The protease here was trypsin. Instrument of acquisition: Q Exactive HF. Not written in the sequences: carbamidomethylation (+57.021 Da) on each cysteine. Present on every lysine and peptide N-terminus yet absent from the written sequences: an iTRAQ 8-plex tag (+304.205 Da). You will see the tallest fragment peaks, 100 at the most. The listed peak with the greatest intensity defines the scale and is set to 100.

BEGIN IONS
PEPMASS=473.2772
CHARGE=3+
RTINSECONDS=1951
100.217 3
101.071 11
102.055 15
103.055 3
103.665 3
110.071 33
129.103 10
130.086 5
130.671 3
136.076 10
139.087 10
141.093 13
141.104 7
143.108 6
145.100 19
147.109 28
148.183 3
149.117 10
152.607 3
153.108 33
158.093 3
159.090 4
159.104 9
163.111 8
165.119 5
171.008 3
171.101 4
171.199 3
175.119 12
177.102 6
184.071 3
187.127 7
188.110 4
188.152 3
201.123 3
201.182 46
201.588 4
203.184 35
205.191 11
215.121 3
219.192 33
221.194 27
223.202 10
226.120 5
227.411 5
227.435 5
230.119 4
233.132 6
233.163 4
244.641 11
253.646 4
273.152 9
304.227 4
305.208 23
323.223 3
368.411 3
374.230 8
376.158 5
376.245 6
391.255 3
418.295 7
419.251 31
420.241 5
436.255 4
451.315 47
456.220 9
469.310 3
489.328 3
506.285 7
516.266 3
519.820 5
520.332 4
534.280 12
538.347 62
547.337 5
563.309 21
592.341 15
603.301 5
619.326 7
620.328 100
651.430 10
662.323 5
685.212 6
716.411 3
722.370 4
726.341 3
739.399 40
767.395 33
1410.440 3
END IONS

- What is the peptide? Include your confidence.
  NSGGFLSK
Assignment confidence: 99%

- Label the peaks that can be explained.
  y(1) +K = 451.32; y(2) +S = 538.35; y(3) +L = 651.43; b(1) +N = 419.25; b(2) +S = 506.29; b(3) +G = 563.31; b(4) +G = 620.33; b(5) +F = 767.40; y(2)-H2O = 520.33; b(4)-NH3 = 603.30; a(1) = 391.26; a(5) = 739.40; tag ion = 305.21

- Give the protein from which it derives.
  Extended synaptotagmin 2 (A0A8C2P7N6), residues 825 to 832 (not unique: other genes encoding it, 2).